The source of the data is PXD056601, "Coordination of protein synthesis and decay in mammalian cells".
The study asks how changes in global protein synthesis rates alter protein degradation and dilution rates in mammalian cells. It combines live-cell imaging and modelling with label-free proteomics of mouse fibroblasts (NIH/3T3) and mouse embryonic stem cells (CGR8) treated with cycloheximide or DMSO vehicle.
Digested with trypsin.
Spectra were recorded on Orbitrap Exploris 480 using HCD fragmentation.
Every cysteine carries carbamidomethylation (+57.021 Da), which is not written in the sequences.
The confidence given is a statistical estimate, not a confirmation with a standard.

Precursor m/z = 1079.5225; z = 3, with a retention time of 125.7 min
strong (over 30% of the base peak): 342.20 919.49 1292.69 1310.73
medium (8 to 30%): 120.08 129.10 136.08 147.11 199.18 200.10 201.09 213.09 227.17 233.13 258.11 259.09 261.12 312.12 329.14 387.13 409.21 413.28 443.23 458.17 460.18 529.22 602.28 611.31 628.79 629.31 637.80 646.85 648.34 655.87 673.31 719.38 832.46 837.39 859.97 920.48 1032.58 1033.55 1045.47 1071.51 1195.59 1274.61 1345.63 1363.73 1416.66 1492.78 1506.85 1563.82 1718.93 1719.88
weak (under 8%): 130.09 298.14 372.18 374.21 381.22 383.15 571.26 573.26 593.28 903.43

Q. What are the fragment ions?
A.
mz,ion
120.08,immonium F
129.10,y1-H2O
130.09,y1-NH3
136.08,immonium Y
147.11,y1
199.18,internal-LI-CO
200.10,internal-AQ
201.09,internal-EA
227.17,internal-LI
233.13,internal-PY-CO
259.09,b2
261.12,internal-PY
298.14,internal-EAP
329.14,internal-AQE
342.20,internal-DLI
372.18,b3
374.21,internal-PYI
460.18,internal-IACD
593.28,b10-H2O++
602.28,b10++
611.31,b5-H2O
628.79,b11-H2O++
629.31,b5
637.80,b11++
646.85,y11++
648.34,y5
673.31,b12++
719.38,y6
832.46,y7
837.39,b15++
919.49,y8
1032.58,y9
1292.69,y11
1345.63,b12
1363.73,y12
1416.66,b13
1492.78,y13
1563.82,y14

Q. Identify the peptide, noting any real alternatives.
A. EEIKEPESFNAAAQEAEAPYISIACDLIK
Confidence: 99%